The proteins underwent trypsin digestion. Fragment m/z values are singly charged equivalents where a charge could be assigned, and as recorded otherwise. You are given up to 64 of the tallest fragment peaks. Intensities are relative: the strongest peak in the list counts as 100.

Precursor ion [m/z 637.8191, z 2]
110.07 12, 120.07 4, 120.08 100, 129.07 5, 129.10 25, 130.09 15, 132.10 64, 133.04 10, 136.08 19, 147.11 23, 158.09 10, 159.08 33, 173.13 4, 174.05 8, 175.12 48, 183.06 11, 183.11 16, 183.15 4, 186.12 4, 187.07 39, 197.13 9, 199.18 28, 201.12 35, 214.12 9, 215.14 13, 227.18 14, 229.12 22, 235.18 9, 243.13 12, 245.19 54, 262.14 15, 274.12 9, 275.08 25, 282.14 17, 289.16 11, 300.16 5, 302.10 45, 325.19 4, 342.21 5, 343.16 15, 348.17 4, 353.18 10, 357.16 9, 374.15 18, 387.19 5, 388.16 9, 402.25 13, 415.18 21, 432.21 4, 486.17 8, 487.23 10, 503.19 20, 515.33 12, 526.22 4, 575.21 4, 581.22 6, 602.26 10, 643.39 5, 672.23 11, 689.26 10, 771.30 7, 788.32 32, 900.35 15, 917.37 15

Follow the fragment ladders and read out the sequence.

The precursor ion (m/z 637.8191, charge 2+) has a neutral mass of 1273.624 Da.

b series | from N-terminus | start H+ (1.007):
b ion 187.07: +186.06 = a gap that may be W, or A + D, or E + G (this step gives no order)
b ion 302.10: +115.03 = D
b ion 415.18: +113.08 = L/I
b ion 575.21: +160.03 = C(+57.02)
b ion 689.26: +114.05 = N
b ion 788.32: +99.06 = V
b ion 917.37: +129.05 = E
From the last b ion to the whole peptide (MH+ - H2O): 339.25 = an unread stretch

These singly charged ions give only part of the sequence: {186.06}DLC[Carbamidomethyl]NVE{339.25}. Read L as L or I.

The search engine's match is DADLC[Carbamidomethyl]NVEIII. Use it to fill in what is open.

186.06: DA, 186.064 by calculation
339.25: III, 339.252 by calculation
Total: 1273.622 Da calculated, 1273.624 Da from the precursor.

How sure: 99%
Peak assignments:
132.10  y1
245.19  y2
187.07  b2
302.10  b3
415.18  b4
575.21  b5
689.26  b6
788.32  b7
917.37  b8
227.18  y2-H2O
672.23  b6-NH3
771.30  b7-NH3
900.35  b8-NH3
159.08  a2
387.19  a4
300.16  internal ADL
343.16  internal NVE
374.15  internal C[Carbamidomethyl]NV
388.16  internal LC[Carbamidomethyl]N
487.23  internal LC[Carbamidomethyl]NV
503.19  internal DLC[Carbamidomethyl]N
133.04  immonium C(cam)